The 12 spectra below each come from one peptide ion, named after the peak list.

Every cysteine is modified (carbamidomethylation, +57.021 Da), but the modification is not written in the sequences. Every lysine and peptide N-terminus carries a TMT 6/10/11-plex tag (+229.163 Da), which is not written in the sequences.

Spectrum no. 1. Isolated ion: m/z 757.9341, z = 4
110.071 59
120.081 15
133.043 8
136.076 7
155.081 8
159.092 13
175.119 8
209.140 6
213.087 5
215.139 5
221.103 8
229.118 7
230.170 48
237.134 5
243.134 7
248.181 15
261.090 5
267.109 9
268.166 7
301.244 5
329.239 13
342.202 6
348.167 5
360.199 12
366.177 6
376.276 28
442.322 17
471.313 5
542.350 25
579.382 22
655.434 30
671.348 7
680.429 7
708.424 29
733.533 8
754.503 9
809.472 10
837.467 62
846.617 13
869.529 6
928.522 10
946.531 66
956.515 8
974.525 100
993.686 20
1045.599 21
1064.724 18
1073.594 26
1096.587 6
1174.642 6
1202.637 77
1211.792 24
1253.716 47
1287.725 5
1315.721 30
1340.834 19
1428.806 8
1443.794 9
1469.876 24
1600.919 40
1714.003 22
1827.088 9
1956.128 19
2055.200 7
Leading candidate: VLHEEHVELLMEEFAFLKK - 0.99
Assigned peaks: 110.07 H immonium | 120.08 F immonium | 209.14 internal HV-CO | 215.14 internal EL-CO | 229.12 internal VE | 230.17 intact tag | 237.13 internal HV | 243.13 internal EL | 261.09 internal ME | 267.11 internal HE | 301.24 a1 | 329.24 b1 | 342.20 internal VEL | 348.17 internal EHV-H2O | 366.18 internal EHV | 376.28 y1 | 442.32 b2 | 579.38 b3 | 680.43 a4 | 708.42 b4 | 733.53 y2 | 809.47 a5 | 837.47 b5 | 846.62 y3 | 946.53 a6 | 956.52 b6-H2O | 974.53 b6 | 993.69 y4 | 1045.60 a7 | 1064.72 y5 | 1073.59 b7 | 1174.64 a8 | 1202.64 b8 | 1211.79 y6 | 1287.73 a9 | 1315.72 b9 | 1340.83 y7 | 1428.81 b10 | 1469.88 y8 | 1600.92 y9 | 1714.00 y10 | 1827.09 y11 | 1956.13 y12 | 2055.20 y13

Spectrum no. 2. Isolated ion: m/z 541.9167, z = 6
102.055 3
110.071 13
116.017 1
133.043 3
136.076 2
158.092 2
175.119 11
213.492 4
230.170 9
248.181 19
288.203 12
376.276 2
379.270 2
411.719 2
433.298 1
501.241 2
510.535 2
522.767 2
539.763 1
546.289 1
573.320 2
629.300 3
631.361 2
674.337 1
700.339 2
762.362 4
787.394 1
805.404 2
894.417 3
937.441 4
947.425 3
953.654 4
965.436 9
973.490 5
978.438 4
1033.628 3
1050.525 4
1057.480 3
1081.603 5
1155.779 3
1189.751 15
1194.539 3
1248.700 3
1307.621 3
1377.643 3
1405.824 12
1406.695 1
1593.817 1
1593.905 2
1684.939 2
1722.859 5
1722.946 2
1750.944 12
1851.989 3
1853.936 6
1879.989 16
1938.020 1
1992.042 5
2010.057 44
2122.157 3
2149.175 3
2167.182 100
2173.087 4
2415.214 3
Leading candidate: HSSYTCICGSGENSAVLHYGHAGAPNDR - 0.90
Assigned peaks: 102.06 E immonium | 110.07 H immonium | 133.04 C(cam) immonium | 136.08 Y immonium | 158.09 y1-NH3 | 175.12 y1 | 230.17 intact tag | 501.24 y4 | 539.76 b7^2 | 629.30 y6 | 700.34 y7 | 787.39 b5-H2O | 805.40 b5 | 894.42 y9 | 937.44 a6 | 947.43 b6-H2O | 965.44 b6 | 1057.48 y10 | 1194.54 y11 | 1307.62 y12 | 1406.70 y13

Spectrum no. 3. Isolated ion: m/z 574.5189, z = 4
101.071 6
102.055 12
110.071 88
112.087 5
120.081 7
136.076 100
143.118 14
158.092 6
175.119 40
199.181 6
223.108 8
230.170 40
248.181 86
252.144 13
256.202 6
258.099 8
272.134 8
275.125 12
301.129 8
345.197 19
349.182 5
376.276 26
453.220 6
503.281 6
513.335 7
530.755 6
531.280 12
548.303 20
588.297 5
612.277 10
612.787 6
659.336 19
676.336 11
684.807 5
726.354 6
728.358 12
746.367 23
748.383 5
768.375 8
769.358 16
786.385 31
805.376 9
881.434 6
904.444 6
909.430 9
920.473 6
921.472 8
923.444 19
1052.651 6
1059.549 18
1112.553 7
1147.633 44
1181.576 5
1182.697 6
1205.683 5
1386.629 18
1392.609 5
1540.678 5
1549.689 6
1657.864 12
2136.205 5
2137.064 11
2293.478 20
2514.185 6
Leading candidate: DWQSYYYHHPQDRDR - 0.99
Assigned peaks: 101.07 Q immonium | 110.07 H immonium | 112.09 R-NH3 immonium | 136.08 Y immonium | 158.09 y1-NH3 | 175.12 y1 | 230.17 intact tag | 272.13 y2-H2O | 275.13 internal HH | 301.13 internal YH | 345.20 b1 | 453.22 y7-H2O^2 | 503.28 a2 | 530.76 y8^2 | 531.28 b2 | 612.28 internal PQDRD | 659.34 b3 | 684.81 y10-H2O^2 | 728.36 b4-H2O | 746.37 b4 | 768.38 y6-H2O | 769.36 y6-NH3 | 786.39 y6 | 881.43 a5 | 909.43 b5 | 923.44 y7 | 1386.63 y10 | 1549.69 y11

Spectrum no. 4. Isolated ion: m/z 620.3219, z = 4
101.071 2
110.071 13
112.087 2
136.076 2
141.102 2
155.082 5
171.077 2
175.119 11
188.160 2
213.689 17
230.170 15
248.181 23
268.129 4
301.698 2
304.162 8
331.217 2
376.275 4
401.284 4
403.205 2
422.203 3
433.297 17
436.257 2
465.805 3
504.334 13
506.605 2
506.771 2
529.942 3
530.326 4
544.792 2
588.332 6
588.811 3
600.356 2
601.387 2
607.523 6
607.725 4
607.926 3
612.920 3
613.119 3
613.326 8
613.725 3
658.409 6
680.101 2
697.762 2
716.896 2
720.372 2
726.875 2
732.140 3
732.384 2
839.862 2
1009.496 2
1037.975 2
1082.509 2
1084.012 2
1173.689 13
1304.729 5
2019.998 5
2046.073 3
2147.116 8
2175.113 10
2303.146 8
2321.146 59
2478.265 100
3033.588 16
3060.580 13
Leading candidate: TLKEENMQQAREEEER - 0.90
Assigned peaks: 101.07 Q immonium | 112.09 R-NH3 immonium | 175.12 y1 | 230.17 intact tag | 304.16 y2 | 331.22 b1 | 401.28 b3^2 | 465.81 b4^2 | 530.33 b5^2 | 716.90 b8^2 | 1173.69 b6 | 1304.73 b7 | 2046.07 b13 | 2147.12 a14 | 2175.11 b14 | 2478.27 parent

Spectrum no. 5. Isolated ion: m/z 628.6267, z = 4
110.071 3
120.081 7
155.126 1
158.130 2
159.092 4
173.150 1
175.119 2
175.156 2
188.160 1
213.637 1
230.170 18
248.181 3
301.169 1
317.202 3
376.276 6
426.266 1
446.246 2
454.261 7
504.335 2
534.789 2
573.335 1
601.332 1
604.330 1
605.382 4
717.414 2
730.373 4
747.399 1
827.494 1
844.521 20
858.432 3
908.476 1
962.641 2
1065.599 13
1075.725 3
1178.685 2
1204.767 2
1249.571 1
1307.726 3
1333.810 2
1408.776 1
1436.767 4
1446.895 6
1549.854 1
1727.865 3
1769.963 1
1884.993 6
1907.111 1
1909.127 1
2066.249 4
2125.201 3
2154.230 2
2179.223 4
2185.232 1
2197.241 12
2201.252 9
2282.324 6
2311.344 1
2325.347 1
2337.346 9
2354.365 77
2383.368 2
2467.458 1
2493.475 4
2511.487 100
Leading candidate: SEFKDIEEIKTQK - 0.99
Assigned peaks: 120.08 F immonium | 230.17 intact tag | 317.20 b1 | 376.28 y1 | 446.25 b2 | 504.34 y2 | 605.38 y3 | 962.64 y4 | 1065.60 b5 | 1075.73 y5 | 1178.69 b6 | 1204.77 y6 | 1307.73 b7 | 1333.81 y7 | 1408.78 a8 | 1436.77 b8 | 1446.90 y8 | 1549.85 b9 | 1907.11 b10 | 2066.25 y11 | 2511.49 parent

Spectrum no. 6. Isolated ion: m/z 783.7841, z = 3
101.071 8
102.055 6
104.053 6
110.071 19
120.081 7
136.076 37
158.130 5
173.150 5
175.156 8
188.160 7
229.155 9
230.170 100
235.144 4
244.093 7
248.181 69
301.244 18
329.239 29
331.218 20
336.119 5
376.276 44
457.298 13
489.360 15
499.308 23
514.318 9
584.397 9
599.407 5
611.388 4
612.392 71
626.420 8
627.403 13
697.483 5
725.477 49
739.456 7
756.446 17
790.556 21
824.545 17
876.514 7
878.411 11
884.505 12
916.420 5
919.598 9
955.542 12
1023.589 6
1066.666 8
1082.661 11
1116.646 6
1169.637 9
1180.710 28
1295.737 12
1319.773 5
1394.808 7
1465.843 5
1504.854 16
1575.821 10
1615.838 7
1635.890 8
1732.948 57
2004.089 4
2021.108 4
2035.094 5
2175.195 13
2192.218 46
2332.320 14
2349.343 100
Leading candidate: VQGLEQAVDNFEGKK - 0.99
Assigned peaks: 101.07 Q immonium | 102.06 E immonium | 120.08 F immonium | 230.17 intact tag | 301.24 a1 | 329.24 b1 | 376.28 y1 | 457.30 b2 | 514.32 b3 | 599.41 a4 | 627.40 b4 | 756.45 b5 | 790.56 y3 | 884.51 b6 | 919.60 y4 | 955.54 b7 | 1066.67 y5 | 1169.64 b9 | 1180.71 y6 | 1295.74 y7 | 1394.81 y8 | 1465.84 y9 | 2004.09 y14-NH3 | 2021.11 y14 | 2349.34 parent

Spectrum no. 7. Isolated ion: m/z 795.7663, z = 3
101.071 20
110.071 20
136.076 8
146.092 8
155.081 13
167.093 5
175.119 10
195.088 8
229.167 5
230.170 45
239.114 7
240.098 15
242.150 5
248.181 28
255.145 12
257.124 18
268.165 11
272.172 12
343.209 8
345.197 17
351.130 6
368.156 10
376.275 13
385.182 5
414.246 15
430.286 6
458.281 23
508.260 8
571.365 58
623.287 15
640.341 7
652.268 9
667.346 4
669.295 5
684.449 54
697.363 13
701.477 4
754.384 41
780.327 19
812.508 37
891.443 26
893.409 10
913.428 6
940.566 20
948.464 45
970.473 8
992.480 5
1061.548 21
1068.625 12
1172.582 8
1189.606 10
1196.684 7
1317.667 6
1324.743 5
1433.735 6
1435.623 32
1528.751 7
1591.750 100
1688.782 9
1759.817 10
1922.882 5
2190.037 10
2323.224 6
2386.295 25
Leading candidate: DILLQQQQQLGHGGPEAAPR - 0.99
Assigned peaks: 101.07 Q immonium | 110.07 H immonium | 155.08 internal GP | 167.09 internal GH-CO | 175.12 y1 | 195.09 internal GH | 230.17 intact tag | 242.15 internal LQ | 255.15 y2-NH3 | 257.12 internal QQ | 272.17 y2 | 343.21 y3 | 345.20 b1 | 385.18 internal QQQ | 414.25 y4 | 430.29 a2 | 458.28 b2 | 571.37 b3 | 640.34 y6 | 684.45 b4 | 697.36 y7 | 754.38 y8 | 812.51 b5 | 891.44 y9 | 940.57 b6 | 948.46 y10 | 1061.55 y11 | 1068.63 b7 | 1172.58 y12-NH3 | 1189.61 y12 | 1196.68 b8 | 1317.67 y13 | 1324.74 b9

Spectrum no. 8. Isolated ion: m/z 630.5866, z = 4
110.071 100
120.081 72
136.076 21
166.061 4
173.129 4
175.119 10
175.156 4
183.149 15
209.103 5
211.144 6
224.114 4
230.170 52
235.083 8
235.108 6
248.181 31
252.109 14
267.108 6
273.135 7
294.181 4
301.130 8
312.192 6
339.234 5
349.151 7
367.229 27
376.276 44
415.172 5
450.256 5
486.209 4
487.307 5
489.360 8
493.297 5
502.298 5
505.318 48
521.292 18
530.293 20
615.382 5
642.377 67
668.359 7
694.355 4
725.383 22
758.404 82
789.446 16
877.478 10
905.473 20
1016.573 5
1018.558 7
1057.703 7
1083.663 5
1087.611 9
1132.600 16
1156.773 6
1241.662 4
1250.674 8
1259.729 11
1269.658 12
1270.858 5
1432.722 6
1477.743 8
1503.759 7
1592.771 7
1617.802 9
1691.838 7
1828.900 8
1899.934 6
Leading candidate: HYLDFINHYANLFHEK - 0.99
Assigned peaks: 110.07 H immonium | 120.08 F immonium | 136.08 Y immonium | 224.11 internal NH-CO | 230.17 intact tag | 235.11 internal YA | 252.11 internal NH | 267.11 internal HE | 273.14 internal HY-CO | 301.13 internal HY | 339.23 a1 | 349.15 internal YAN | 367.23 b1 | 376.28 y1 | 415.17 internal NHY | 486.21 internal NHYA | 487.31 y2-H2O | 502.30 a2 | 505.32 y2 | 530.29 b2 | 615.38 a3 | 642.38 y3 | 758.40 b4 | 789.45 y4 | 877.48 a5 | 905.47 b5 | 1016.57 y6 | 1018.56 b6 | 1087.61 y7 | 1132.60 b7 | 1241.66 a8 | 1250.67 y8 | 1269.66 b8 | 1432.72 b9 | 1503.76 b10 | 1617.80 b11

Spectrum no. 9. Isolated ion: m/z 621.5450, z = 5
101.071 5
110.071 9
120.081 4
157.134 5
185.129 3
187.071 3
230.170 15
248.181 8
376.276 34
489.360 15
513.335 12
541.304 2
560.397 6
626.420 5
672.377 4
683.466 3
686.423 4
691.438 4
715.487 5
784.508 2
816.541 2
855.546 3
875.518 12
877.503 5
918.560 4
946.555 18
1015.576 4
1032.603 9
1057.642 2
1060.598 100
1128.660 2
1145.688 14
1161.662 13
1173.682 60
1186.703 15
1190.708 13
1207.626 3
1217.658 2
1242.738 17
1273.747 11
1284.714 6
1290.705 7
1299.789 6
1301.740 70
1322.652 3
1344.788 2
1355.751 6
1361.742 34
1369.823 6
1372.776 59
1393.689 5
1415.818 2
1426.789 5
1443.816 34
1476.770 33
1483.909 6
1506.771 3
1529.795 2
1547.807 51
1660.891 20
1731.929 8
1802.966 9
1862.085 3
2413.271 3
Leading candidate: KQCANLQAAIADAEQRGEMALK - 0.99
Assigned peaks: 101.07 Q immonium | 157.13 internal AI-CO | 185.13 internal AI | 187.07 internal AD | 230.17 intact tag | 376.28 y1 | 489.36 y2 | 560.40 y3 | 691.44 y4 | 715.49 b2 | 875.52 b3 | 877.50 y6 | 918.56 a4 | 946.56 b4 | 1032.60 a5 | 1060.60 b5 | 1145.69 a6 | 1161.66 y8 | 1173.68 b6 | 1273.75 a7 | 1284.71 b7-NH3 | 1290.71 y9 | 1301.74 b7 | 1344.79 a8 | 1355.75 b8-NH3 | 1361.74 y10 | 1372.78 b8 | 1415.82 a9 | 1426.79 b9-NH3 | 1443.82 b9 | 1476.77 y11 | 1529.80 y12-H2O | 1547.81 y12 | 1660.89 y13 | 1731.93 y14 | 1802.97 y15 | 2413.27 b18

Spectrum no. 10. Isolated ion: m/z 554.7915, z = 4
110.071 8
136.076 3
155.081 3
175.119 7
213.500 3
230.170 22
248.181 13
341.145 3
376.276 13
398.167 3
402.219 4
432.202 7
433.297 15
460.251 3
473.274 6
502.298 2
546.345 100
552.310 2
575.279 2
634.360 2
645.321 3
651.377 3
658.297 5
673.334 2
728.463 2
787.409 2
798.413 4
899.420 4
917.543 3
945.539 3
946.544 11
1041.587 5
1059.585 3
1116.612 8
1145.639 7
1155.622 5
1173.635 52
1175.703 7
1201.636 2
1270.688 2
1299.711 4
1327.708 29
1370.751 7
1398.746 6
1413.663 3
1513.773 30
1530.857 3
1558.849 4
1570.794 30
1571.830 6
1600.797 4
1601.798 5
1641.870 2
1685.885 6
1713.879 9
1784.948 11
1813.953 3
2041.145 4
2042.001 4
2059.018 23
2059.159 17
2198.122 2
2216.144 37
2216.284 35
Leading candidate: YHDRDVWKPEPCR - 0.90
Assigned peaks: 110.07 H immonium | 136.08 Y immonium | 175.12 y1 | 230.17 intact tag | 432.20 y3 | 502.30 a2 | 645.32 b3 | 658.30 y5 | 899.42 b5-NH3 | 1201.64 y7 | 1530.86 a8 | 1558.85 b8 | 1571.83 y10 | 1784.95 b10 | 2216.14 parent

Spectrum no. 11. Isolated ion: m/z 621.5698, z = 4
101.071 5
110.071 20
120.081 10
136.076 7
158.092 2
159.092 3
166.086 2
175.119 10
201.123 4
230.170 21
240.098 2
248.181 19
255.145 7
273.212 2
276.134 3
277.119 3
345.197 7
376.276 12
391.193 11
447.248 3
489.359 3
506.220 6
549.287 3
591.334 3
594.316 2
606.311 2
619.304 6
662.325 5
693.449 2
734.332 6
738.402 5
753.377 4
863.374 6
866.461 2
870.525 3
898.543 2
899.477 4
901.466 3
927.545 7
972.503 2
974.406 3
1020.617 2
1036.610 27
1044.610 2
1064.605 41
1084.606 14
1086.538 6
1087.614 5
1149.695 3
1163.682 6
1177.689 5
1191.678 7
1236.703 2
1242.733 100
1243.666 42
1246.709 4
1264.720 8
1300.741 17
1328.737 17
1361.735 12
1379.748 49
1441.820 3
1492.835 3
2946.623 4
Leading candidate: IRELEGHISDLQEDLDSER - 0.99
Assigned peaks: 101.07 Q immonium | 110.07 H immonium | 158.09 y1-NH3 | 175.12 y1 | 230.17 intact tag | 391.19 y3 | 506.22 y4 | 619.30 y5 | 734.33 y6 | 738.40 b11-NH3^2 | 863.37 y7 | 866.46 b13-H2O^2 | 870.53 b5 | 927.55 b6 | 974.41 y8-NH3 | 1036.61 a7 | 1064.61 b7 | 1149.70 a8 | 1177.69 b8 | 1246.71 b9-H2O | 1264.72 b9 | 1361.74 b10-H2O | 1379.75 b10 | 1492.84 b11

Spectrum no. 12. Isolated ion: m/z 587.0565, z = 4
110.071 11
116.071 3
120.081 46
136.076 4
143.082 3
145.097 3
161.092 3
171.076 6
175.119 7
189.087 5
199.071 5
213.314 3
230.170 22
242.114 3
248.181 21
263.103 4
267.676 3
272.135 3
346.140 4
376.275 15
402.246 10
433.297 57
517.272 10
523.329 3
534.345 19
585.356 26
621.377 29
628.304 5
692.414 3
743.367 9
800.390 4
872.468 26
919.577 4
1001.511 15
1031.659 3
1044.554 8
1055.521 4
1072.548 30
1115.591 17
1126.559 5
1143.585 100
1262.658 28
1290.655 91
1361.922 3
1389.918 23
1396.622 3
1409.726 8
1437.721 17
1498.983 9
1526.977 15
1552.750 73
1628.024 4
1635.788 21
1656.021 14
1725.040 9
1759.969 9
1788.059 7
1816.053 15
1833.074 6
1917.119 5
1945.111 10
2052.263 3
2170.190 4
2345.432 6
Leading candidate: HRHPDEAAFFDTASTGK - 0.99
Assigned peaks: 110.07 H immonium | 120.08 F immonium | 143.08 internal AA | 161.09 internal ST-CO | 171.08 internal ST-H2O | 189.09 internal ST | 230.17 intact tag | 263.10 internal FD | 267.68 y3^2 | 376.28 y1 | 433.30 y2 | 523.33 b2 | 534.35 y3 | 621.38 y4 | 692.41 y5 | 872.47 b5 | 1001.51 b6 | 1044.55 a7 | 1055.52 b7-NH3 | 1072.55 b7 | 1115.59 a8 | 1126.56 b8-NH3 | 1143.59 b8 | 1262.66 a9 | 1290.66 b9 | 1409.73 a10 | 1437.72 b10 | 1552.75 b11 | 1635.79 b12-H2O

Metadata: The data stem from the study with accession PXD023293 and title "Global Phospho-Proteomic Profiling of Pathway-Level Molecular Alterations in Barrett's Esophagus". The sample was obtained from Homo sapiens. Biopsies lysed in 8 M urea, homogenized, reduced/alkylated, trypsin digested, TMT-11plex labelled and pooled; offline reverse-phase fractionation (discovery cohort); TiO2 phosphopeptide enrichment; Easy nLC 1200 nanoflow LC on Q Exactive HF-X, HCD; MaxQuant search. For digestion, trypsin was used. Mass spectrometer used: Q Exactive HF-X. Fragment peaks have been charge-reduced to 1+ wherever their charge could be determined.